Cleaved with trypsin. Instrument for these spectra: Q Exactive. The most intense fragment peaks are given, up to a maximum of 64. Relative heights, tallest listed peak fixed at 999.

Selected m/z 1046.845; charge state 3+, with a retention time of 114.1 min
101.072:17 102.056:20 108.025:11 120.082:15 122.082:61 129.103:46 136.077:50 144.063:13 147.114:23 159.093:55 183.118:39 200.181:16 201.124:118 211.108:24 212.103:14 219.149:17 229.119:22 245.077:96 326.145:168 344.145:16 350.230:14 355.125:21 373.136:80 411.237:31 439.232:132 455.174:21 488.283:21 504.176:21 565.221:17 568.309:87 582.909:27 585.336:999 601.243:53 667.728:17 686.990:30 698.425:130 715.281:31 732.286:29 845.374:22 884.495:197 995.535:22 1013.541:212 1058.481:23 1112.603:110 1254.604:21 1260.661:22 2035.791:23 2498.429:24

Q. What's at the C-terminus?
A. Lysine, symbol K.

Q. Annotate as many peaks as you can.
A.
| m/z | ion |
|---|---|
| 147.114 | y1 +K |
| 488.283 | y4 +NNI |
| 585.336 | y5 +P |
| 698.425 | y6 +I |
| 884.495 | y7 +W |
| 1013.541 | y8 +E |
| 1112.603 | y9 +V |
| 229.119 | b2 +EV |
| 344.145 | b3 +D |
| 601.243 | b5 +EQ |
| 732.286 | b6 +M |
| 845.374 | b7 +L |
| 1058.481 | b9 +NV |
| 129.103 | y1-H2O |
| 568.309 | y5-NH3 |
| 995.535 | y8-H2O |
| 1260.661 | y21-H2O²⁺ |
| 211.108 | b2-H2O |
| 455.174 | b4-H2O |
| 102.056 | a1 |
| 201.124 | a2 |
| 212.103 | int. PN |
| 245.077 | int. DE |
| 326.145 | int. PNN |
| 355.125 | int. DEQ-H2O |
| 373.136 | int. DEQ |
| 439.232 | int. IPNN |
| 504.176 | int. DEQM |
| 101.072 | imm Q |
| 120.082 | imm F |
| 136.077 | imm Y |
| 159.093 | imm W |

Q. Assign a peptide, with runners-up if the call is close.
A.
1. EVDEQMLNVQNKNSSYFVEWIPNNIK: 99%

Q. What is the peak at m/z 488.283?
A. That peak, m/z 488.283, is y4: the last 4 residues (NNIK), charge 1+.